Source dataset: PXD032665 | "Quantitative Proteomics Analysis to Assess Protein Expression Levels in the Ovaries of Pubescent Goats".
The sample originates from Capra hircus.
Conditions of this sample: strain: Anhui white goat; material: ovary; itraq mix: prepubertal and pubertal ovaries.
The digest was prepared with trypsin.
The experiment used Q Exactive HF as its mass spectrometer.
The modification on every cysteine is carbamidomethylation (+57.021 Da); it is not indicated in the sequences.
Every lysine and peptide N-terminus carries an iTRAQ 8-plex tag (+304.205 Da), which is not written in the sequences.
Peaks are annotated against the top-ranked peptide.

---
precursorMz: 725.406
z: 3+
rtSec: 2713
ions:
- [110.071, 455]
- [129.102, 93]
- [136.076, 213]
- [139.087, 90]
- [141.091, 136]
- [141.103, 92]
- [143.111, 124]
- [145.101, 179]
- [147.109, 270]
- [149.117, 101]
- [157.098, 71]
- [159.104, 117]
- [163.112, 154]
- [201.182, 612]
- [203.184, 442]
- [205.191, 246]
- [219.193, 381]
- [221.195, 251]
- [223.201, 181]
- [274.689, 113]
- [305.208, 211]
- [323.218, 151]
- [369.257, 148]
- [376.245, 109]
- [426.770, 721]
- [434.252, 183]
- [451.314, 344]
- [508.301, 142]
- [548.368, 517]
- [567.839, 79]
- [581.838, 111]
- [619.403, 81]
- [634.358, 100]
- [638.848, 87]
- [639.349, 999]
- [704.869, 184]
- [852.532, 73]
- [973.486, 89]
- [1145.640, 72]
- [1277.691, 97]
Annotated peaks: 639.349 b5(2+); 426.770 b2(2+); 548.368 y2; 451.314 y1; 136.076 imm Y; 305.208 whole tag; 704.869 b6(2+); 369.257 b1(2+); 508.301 b3(2+); 274.689 y2(2+); 581.838 b4(2+); 1277.691 b5; 619.403 y3; 852.532 b2; 1145.640 b4-17
Possible sequences:
* KDYFDMFAPK (99%)
Modified residues: only the fixed ones
Calculated monoisotopic mass: 2173.2010 Da
Explained intensity: 46%
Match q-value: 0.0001
Neutral mass: 2173.196 Da
Stretches of unproven order: none